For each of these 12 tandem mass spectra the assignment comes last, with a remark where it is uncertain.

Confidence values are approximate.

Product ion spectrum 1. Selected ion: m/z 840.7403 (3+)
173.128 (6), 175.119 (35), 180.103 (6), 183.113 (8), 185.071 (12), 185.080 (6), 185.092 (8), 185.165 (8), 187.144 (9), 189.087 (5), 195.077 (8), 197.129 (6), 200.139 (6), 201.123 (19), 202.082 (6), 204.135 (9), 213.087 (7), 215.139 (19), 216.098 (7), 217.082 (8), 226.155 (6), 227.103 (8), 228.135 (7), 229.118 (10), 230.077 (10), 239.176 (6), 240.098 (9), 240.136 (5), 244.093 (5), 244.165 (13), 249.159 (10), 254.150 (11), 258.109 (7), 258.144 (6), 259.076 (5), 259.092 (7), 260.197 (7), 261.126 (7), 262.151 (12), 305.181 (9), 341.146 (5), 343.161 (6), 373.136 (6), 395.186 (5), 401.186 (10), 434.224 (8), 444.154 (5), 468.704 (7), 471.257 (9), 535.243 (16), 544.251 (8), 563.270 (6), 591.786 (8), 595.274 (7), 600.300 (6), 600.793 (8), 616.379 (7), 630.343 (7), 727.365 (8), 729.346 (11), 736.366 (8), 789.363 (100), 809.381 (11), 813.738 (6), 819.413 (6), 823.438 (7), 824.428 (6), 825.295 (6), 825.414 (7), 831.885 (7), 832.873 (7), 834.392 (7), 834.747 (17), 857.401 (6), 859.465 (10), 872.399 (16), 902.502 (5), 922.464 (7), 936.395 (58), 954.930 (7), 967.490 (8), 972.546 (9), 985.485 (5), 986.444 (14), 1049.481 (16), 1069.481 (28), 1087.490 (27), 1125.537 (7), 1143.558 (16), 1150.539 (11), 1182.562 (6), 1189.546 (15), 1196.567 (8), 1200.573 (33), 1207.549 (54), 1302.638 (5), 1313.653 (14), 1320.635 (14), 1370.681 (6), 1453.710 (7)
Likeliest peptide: KNDIEEQETLLGTIM[Oxidation]PEEESAK - firm, 99%
Error: +1.7 ppm | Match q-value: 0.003 | Termini: one end was not made by the enzyme
Peak assignments: 187.144 = int(TL-CO); 189.087 = int(ES-CO); 197.129 = int(TL-H2O); 200.139 = y2-H2O; 201.123 = y2-NH3; 202.082 = int(ND-CO); 215.139 = int(TL); 217.082 = int(ES); 227.103 = int(PE); 229.118 = int(DI); 230.077 = int(ND); 240.098 = int(EQ-H2O); 258.109 = int(EQ); 259.092 = int(EE); 261.126 = int(IM[Oxidation]); 305.181 = y3; 341.146 = b3-NH3; 343.161 = int(NDI); 395.186 = y7++; 434.224 = y4; 468.704 = y8++; 471.257 = b4; 535.243 = b9-H2O++; 544.251 = b9++; 563.270 = y5; 591.786 = b10-H2O++; 595.274 = y11-H2O++; 600.300 = b5; 600.793 = b10++; 727.365 = b13-H2O++; 729.346 = b6; 736.366 = b13++; 789.363 = y7; 819.413 = precursor-CH4SO+++; 834.747 = precursor-H2O+++; 857.401 = b7; 872.399 = y8-CH4SO; 936.395 = y8; 985.485 = y9-CH4SO; 986.444 = b8; 1049.481 = y9; 1069.481 = b9-H2O; 1087.490 = b9; 1143.558 = y11-CH4SO; 1150.539 = y10; 1182.562 = b10-H2O; 1189.546 = y11-H2O; 1196.567 = y21++; 1200.573 = b10; 1207.549 = y11; 1302.638 = y12-H2O; 1313.653 = b11; 1320.635 = y12; 1370.681 = b12; 1453.710 = b13-H2O

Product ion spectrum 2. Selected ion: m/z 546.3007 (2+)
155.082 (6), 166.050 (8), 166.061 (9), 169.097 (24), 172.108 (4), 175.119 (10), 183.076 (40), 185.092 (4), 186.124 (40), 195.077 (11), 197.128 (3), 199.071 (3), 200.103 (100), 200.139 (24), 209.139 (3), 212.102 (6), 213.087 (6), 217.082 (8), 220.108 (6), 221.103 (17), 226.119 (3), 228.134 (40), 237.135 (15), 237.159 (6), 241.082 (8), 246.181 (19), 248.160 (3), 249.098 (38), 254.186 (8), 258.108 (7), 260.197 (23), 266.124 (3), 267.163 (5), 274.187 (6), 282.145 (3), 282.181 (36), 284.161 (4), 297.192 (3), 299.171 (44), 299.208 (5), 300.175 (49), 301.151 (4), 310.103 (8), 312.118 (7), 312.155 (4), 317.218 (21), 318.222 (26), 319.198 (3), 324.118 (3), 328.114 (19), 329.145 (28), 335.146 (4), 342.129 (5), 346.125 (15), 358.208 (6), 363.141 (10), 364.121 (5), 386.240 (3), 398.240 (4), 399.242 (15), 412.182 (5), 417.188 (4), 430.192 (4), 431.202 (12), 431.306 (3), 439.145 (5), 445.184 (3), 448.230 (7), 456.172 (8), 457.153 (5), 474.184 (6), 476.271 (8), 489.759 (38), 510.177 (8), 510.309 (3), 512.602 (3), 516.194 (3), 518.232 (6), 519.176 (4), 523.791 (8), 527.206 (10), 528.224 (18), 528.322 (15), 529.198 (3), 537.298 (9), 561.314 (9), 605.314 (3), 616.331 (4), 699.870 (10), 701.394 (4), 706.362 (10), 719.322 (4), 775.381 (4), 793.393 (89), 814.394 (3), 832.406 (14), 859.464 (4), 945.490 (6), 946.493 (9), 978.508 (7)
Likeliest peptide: not identified

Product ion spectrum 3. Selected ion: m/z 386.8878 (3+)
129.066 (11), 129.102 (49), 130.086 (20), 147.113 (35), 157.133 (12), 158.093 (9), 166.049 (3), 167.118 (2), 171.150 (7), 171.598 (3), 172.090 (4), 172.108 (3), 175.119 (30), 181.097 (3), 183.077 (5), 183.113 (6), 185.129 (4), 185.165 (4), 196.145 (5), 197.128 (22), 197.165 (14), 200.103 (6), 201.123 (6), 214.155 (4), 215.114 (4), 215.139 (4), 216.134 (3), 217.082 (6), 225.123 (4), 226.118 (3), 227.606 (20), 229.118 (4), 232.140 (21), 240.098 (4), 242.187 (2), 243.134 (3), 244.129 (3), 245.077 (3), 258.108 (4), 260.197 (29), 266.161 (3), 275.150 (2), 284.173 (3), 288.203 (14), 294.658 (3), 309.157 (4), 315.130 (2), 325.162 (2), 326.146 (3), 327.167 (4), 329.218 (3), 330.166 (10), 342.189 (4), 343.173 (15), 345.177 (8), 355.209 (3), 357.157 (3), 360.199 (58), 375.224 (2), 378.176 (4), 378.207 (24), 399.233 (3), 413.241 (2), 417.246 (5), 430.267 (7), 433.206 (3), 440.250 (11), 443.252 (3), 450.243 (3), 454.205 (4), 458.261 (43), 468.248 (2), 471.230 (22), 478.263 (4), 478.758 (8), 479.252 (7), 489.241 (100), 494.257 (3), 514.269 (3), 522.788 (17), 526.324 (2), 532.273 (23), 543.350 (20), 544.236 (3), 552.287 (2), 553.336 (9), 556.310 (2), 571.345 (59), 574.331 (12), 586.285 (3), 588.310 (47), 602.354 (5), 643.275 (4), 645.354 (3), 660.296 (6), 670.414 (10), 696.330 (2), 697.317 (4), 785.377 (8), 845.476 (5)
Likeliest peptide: KSELLVEQGR - firm, 99%
Error: +1.0 ppm | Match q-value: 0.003 | Termini: one end was not made by the enzyme
Peak assignments: 158.093 = y1-NH3; 172.090 = y3-NH3++; 175.119 = y1; 201.123 = int(VE-CO); 215.114 = y2-NH3; 215.139 = int(EL-CO); 216.134 = b2; 217.082 = int(SE); 225.123 = int(EL-H2O); 229.118 = int(VE); 232.140 = y2; 240.098 = int(EQ-H2O); 243.134 = int(EL); 258.108 = int(EQ); 294.658 = y5++; 315.130 = int(EQG); 327.167 = b3-H2O; 330.166 = int(SEL); 342.189 = y3-H2O; 343.173 = y3-NH3; 345.177 = b3; 360.199 = y3; 399.233 = y7-NH3++; 430.267 = a4; 440.250 = b4-H2O; 443.252 = int(SELL); 458.261 = b4; 471.230 = y4-H2O; 489.241 = y4; 543.350 = a5; 553.336 = b5-H2O; 571.345 = b5; 588.310 = y5; 670.414 = b6

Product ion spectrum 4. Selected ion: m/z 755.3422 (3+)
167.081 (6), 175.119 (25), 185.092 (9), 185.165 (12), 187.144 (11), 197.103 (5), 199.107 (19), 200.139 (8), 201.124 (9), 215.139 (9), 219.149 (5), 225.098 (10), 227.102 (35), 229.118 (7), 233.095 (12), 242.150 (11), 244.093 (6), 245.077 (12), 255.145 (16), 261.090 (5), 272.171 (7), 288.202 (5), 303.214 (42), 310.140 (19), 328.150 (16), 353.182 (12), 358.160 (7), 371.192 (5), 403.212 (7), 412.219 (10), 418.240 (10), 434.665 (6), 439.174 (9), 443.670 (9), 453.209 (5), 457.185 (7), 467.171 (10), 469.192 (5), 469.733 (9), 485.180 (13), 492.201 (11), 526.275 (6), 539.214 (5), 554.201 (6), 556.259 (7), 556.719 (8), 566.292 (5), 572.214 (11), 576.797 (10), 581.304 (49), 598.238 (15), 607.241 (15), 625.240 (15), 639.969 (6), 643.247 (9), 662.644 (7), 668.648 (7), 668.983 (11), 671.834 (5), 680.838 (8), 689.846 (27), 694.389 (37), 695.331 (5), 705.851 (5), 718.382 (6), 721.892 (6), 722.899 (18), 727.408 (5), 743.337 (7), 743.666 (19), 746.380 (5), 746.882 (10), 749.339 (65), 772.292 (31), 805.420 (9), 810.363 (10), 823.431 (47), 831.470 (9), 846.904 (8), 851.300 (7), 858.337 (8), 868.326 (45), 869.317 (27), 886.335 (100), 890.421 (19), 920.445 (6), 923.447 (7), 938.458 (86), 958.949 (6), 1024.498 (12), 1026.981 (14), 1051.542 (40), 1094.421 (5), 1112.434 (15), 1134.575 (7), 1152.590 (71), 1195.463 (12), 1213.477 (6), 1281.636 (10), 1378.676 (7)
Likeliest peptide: EMSHSAENPETLDEIYN[Deamidated]RK - firm, 99%
Error: -0.7 ppm | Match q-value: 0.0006
Peak assignments: 187.144 = int(TL-CO); 197.103 = int(SH-CO); 199.107 = int(PE-CO); 201.124 = int(LD-CO); 215.139 = int(TL); 225.098 = int(SH); 227.102 = int(PE); 229.118 = int(LD); 233.095 = a2; 244.093 = int(EN); 245.077 = int(DE); 261.090 = b2; 303.214 = y2; 310.140 = int(PET-H2O); 328.150 = int(PET); 358.160 = int(LDE); 403.212 = y6-H2O++; 412.219 = y6++; 418.240 = y3; 434.665 = b8-H2O++; 443.670 = b8++; 457.185 = a4; 467.171 = b4-H2O; 469.733 = y7++; 485.180 = b4; 492.201 = b9++; 526.275 = y8++; 554.201 = b5-H2O; 556.259 = int(PETLD); 556.719 = b10++; 572.214 = b5; 576.797 = y9++; 581.304 = y4; 598.238 = b11-H2O++; 607.241 = b11++; 625.240 = b6-H2O; 643.247 = b6; 668.648 = y17+++; 668.983 = y17+++ isotope; 680.838 = y11-H2O++; 689.846 = y11++; 694.389 = y5; 749.339 = precursor-H2O+++; 772.292 = b7; 805.420 = y6-H2O; 823.431 = y6; 846.904 = y14++; 858.337 = a8; 868.326 = b8-H2O; 869.317 = b8-NH3; 886.335 = b8; 890.421 = y15++; 920.445 = y7-H2O; 938.458 = y7; 958.949 = y16++; 1051.542 = y8; 1094.421 = b10-H2O; 1112.434 = b10; 1134.575 = y9-H2O; 1152.590 = y9; 1195.463 = b11-H2O; 1213.477 = b11; 1281.636 = y10; 1378.676 = y11

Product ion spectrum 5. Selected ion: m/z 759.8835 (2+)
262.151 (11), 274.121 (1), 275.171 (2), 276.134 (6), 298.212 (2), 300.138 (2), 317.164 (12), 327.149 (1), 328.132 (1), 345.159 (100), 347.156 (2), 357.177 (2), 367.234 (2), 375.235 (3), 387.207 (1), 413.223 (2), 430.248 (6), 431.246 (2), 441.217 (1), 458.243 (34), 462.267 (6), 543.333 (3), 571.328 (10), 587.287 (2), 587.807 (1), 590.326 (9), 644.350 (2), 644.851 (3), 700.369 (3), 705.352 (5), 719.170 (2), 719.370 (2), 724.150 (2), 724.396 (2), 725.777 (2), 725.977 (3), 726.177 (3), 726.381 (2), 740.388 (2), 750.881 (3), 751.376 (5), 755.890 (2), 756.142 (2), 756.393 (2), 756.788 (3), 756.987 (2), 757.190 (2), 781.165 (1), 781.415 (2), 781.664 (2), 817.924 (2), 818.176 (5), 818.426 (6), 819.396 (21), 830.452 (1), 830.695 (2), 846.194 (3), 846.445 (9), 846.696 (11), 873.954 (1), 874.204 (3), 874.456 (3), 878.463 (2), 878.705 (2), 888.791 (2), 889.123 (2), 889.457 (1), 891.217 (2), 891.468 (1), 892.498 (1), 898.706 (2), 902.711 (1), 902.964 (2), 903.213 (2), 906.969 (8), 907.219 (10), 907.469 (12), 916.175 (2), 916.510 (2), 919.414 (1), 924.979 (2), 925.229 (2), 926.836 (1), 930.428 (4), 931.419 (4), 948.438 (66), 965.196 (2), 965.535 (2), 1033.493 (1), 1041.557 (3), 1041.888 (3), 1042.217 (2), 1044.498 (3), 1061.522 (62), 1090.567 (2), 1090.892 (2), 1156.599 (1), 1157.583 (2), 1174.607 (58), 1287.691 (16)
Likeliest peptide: C[Carbamidomethyl]AILIENDQSISR - firm, 99%
Error: +1.1 ppm | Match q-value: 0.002 | Termini: one end was not made by the enzyme
Peak assignments: 262.151 = y2; 298.212 = int(AIL); 317.164 = a3; 327.149 = b3-H2O; 345.159 = b3; 357.177 = int(IEN); 375.235 = y3; 430.248 = a4; 458.243 = b4; 462.267 = y4; 543.333 = a5; 571.328 = b5; 587.807 = y10++; 590.326 = y5; 644.350 = y11++; 644.851 = y11++ isotope; 700.369 = b6; 705.352 = y6; 750.881 = precursor-H2O++; 751.376 = precursor-NH3++; 819.396 = y7; 930.428 = y8-H2O; 931.419 = y8-NH3; 948.438 = y8; 1044.498 = y9-NH3; 1061.522 = y9; 1156.599 = y10-H2O; 1157.583 = y10-NH3; 1174.607 = y10; 1287.691 = y11

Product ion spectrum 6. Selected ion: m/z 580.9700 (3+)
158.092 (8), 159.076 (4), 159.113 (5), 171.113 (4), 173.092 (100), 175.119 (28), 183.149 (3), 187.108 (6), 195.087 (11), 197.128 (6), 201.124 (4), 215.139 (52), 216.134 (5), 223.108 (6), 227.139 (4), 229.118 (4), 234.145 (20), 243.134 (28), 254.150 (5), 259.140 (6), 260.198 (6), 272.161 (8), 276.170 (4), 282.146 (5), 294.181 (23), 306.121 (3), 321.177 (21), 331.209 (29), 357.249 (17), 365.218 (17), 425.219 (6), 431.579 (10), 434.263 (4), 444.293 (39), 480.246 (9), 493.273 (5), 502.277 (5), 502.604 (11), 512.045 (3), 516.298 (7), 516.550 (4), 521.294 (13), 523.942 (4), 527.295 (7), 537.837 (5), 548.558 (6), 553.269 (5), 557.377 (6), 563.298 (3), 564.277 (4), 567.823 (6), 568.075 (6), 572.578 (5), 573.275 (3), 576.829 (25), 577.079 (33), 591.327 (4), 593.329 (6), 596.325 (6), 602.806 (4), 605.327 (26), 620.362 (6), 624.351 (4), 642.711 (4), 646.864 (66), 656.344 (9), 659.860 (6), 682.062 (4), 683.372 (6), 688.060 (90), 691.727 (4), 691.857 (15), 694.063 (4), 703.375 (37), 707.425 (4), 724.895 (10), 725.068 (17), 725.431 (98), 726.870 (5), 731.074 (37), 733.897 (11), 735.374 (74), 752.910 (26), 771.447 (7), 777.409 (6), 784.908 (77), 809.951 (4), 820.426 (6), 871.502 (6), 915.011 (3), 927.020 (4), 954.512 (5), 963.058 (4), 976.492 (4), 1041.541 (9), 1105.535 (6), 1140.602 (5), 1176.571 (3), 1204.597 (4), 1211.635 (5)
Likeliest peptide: TAVSASR[Methyl]NM[Oxidation]SIIDAFK - fair, 80%
Peak assignments: 173.092 = b2; 254.150 = b3-H2O; 272.161 = b3; 276.170 = y2-H2O; 294.181 = y2; 365.218 = y3; 480.246 = y4; 593.329 = y5; 656.344 = y11++; 659.860 = y12-CH4SO++; 691.857 = y12++; 703.375 = y13-CH4SO++; 735.374 = y13++; 752.910 = y14-CH4SO++; 784.908 = y14++; 820.426 = y15++

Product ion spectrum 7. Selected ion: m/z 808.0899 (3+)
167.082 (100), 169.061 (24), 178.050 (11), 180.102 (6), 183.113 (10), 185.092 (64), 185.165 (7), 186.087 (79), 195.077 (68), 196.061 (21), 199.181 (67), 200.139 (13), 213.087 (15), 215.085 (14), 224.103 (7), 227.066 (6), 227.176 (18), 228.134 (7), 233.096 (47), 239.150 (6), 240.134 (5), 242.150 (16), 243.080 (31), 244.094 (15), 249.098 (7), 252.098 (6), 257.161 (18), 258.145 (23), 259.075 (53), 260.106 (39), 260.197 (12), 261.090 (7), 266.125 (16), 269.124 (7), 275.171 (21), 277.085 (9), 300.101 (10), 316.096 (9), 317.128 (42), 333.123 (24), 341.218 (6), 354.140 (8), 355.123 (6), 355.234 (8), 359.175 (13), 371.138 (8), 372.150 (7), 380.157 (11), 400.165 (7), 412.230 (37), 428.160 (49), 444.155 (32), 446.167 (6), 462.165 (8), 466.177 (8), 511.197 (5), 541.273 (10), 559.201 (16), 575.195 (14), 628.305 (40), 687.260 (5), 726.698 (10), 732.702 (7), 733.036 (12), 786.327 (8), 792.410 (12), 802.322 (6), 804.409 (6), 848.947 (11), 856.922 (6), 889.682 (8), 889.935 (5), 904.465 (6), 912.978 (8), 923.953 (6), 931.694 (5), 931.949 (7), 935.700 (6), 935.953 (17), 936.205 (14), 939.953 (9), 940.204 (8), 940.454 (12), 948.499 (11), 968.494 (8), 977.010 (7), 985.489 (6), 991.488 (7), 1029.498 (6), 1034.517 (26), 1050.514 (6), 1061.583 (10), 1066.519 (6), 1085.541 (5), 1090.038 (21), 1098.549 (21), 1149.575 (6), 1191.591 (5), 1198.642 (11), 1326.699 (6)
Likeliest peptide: LIQDQQEQIQHLK[Formyl]STTNELK - good, 90%
Error: -0.9 ppm | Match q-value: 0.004
Peak assignments: 199.181 = a2; 227.176 = b2; 260.197 = y2; 355.234 = b3; 732.702 = y18+++; 733.036 = y18+++ isotope; 792.410 = y7; 848.947 = y14++; 904.465 = y15-NH3++; 912.978 = y15++; 948.499 = y8; 968.494 = y16-NH3++; 977.010 = y16++; 1034.517 = y17++; 1061.583 = y9; 1090.038 = y18-NH3++; 1098.549 = y18++; 1198.642 = y10; 1326.699 = y11

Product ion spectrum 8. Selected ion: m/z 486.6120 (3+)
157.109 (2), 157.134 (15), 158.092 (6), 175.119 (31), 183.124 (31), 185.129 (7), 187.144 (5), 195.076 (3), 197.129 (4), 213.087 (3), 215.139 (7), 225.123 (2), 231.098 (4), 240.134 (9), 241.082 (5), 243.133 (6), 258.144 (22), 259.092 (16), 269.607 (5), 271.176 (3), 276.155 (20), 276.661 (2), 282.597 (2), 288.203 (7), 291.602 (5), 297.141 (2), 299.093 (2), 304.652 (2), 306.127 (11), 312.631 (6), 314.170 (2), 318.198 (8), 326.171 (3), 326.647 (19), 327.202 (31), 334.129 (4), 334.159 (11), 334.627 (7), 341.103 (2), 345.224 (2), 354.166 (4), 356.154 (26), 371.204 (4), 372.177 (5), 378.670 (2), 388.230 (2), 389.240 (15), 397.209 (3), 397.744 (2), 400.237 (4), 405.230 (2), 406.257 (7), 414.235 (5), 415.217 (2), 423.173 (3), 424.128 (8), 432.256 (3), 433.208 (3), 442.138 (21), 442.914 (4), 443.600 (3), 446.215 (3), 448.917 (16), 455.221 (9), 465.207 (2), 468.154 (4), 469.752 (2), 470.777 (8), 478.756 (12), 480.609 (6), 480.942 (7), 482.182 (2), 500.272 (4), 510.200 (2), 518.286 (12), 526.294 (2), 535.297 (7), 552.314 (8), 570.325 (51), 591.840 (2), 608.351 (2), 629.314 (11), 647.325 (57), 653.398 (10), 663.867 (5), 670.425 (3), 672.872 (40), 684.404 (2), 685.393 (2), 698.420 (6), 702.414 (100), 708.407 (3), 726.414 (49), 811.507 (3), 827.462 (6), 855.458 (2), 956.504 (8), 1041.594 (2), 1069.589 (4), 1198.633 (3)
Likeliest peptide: no peptide assigned

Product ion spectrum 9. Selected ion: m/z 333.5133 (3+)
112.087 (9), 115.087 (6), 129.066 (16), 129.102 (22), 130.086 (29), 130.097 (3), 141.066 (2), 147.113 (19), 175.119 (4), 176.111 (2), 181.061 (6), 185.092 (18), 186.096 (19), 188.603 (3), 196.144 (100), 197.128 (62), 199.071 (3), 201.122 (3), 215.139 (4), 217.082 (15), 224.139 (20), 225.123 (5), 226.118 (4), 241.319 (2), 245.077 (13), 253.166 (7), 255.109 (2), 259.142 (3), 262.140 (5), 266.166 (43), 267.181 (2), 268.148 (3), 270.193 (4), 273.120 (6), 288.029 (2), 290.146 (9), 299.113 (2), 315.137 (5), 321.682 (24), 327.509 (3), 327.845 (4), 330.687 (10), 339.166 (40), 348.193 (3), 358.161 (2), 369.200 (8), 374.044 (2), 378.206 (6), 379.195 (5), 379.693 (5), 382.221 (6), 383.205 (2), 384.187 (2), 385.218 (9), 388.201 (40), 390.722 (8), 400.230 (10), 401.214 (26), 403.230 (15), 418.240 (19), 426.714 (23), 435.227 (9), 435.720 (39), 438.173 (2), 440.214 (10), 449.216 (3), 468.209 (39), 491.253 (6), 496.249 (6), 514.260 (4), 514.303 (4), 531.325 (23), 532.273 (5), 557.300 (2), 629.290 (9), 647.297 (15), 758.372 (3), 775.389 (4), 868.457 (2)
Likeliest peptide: no confident match

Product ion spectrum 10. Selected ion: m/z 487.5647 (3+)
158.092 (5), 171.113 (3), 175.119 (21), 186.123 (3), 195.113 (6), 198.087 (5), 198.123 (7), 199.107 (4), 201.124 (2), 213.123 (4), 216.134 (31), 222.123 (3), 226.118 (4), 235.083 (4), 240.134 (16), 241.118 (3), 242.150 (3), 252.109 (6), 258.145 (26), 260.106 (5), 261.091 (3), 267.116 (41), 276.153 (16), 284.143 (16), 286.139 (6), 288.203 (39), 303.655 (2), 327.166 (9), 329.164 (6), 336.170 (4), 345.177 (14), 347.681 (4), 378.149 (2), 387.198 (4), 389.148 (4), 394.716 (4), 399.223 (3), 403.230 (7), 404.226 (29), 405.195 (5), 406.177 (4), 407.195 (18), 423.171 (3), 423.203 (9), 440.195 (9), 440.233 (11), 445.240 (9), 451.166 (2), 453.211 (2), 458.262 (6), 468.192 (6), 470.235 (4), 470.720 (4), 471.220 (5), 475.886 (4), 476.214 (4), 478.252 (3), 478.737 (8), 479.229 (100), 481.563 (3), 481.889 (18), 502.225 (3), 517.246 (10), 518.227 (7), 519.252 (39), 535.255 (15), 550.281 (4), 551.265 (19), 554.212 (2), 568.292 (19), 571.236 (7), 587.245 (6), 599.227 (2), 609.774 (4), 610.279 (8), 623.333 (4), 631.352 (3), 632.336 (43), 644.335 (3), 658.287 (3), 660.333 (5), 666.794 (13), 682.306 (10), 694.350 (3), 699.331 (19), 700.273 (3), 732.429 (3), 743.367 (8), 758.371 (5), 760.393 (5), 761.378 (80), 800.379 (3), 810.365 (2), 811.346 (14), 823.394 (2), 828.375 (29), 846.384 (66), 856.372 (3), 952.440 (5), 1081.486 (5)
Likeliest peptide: KNHEEEM[Dioxidation]KDLR - tentative, 40%
Peak assignments: 158.092 = y1-NH3; 175.119 = y1; 226.118 = b2-NH3; 288.203 = y2; 347.681 = y5++; 403.230 = y3; 481.563 = precursor-H2O+++; 481.889 = precursor-NH3+++; 587.245 = b9++; 609.774 = y9++; 658.287 = y10-NH3++; 666.794 = y10++; 694.350 = y5; 823.394 = y6; 952.440 = y7; 1081.486 = y8

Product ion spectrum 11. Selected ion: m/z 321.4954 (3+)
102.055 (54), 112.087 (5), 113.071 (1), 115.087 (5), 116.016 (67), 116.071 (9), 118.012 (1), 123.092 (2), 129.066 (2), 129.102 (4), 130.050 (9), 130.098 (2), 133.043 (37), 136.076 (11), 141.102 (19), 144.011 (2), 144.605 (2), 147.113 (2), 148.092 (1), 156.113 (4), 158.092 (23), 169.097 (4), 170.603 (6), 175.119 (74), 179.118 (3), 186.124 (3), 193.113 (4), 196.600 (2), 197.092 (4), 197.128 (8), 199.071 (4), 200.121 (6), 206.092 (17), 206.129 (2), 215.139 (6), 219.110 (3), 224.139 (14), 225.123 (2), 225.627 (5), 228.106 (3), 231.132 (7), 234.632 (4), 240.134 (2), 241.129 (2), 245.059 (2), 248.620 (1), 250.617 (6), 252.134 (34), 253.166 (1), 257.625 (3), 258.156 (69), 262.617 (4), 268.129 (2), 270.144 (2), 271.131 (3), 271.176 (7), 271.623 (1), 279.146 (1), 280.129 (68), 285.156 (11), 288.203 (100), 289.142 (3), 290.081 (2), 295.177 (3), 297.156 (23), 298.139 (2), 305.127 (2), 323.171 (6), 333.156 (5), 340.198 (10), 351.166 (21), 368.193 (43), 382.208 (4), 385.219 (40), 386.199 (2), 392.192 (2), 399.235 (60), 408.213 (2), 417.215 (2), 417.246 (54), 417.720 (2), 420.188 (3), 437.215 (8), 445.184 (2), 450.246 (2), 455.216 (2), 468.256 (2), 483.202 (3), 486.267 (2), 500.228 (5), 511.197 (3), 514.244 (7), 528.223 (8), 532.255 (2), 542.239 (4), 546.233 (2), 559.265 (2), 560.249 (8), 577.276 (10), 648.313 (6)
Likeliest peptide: EK[Carbamidomethyl]AC[Carbamidomethyl]EIR - good, 85%
Error: -0.8 ppm | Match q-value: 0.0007
Peak assignments: 102.055 = a1; 112.087 = immonium R-NH3; 133.043 = immonium C(cam); 144.605 = y2++; 158.092 = y1-NH3; 175.119 = y1; 200.121 = y3-H2O++; 271.176 = y2-NH3; 288.203 = y2; 289.142 = y4++; 290.081 = int(C[Carbamidomethyl]E); 297.156 = b2-H2O; 298.139 = b2-NH3; 368.193 = b3-H2O; 399.235 = y3-H2O; 408.213 = y6-H2O++; 417.215 = y6++; 417.246 = y3; 528.223 = b4-H2O; 546.233 = b4; 559.265 = y4-H2O; 560.249 = y4-NH3; 577.276 = y4; 648.313 = y5

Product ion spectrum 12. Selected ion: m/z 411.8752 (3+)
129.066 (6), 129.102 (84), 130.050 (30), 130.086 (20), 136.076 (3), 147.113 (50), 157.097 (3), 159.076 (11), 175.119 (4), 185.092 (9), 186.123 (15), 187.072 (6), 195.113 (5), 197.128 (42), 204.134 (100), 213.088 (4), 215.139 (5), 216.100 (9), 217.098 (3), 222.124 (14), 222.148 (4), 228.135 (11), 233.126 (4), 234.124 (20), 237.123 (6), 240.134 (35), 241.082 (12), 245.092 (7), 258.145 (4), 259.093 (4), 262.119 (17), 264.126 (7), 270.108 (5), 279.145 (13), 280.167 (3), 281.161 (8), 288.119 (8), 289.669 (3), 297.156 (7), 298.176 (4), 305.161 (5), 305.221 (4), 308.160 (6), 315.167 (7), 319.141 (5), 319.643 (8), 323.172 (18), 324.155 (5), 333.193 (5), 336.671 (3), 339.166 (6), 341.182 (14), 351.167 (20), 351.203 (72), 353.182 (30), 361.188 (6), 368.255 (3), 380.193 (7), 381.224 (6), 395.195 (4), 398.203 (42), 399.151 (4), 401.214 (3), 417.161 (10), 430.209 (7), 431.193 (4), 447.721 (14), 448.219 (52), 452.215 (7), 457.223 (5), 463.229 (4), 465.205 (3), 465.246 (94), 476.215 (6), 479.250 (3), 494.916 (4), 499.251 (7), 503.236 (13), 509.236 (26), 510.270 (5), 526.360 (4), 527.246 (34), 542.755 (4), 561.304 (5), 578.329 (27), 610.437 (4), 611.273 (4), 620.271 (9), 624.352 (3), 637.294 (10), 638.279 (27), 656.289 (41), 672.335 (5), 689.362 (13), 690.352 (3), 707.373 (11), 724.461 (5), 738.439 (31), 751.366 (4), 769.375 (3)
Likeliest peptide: EKT[Dehydrated]GEEINFGK - tentative, 50%; else E[Dehydrated]KTGEEINFGK - tentative, 40%
Positional isomers that this scan does not fully resolve.
Peak assignments (first sequence): 129.102 = y1-H2O; 130.086 = y1-NH3; 147.113 = y1; 159.076 = int(GE-CO); 186.123 = y2-H2O; 187.072 = int(GE); 204.134 = y2; 228.135 = int(IN); 233.126 = y4++; 234.124 = int(NF-CO); 240.134 = b2-H2O; 241.082 = int(EE-H2O); 258.145 = b2; 259.093 = int(EE); 262.119 = int(NF); 264.126 = b5++; 270.108 = int(T[Dehydrated]GE); 289.669 = y5++; 319.141 = int(NFG); 319.643 = b6-H2O++; 323.172 = b3-H2O; 324.155 = b3-NH3; 333.193 = y3-H2O; 341.182 = b3; 351.203 = y3; 380.193 = b4-H2O; 398.203 = b4; 399.151 = int(T[Dehydrated]GEE); 448.219 = y4-NH3; 465.246 = y4; 499.251 = a5; 509.236 = b5-H2O; 527.246 = b5; 561.304 = y5-NH3; 578.329 = y5; 638.279 = b6-H2O; 656.289 = b6; 689.362 = y6-H2O; 690.352 = y6-NH3; 707.373 = y6; 751.366 = b7-H2O; 769.375 = b7

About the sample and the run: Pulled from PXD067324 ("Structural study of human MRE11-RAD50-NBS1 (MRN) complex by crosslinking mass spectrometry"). The sample was taken from Homo sapiens. Proteolytic enzyme: trypsin. MS instrument: Orbitrap Exploris 480. These are deconvoluted peaks, so an ion of higher charge, the precursor included, can appear at its 1+ m/z.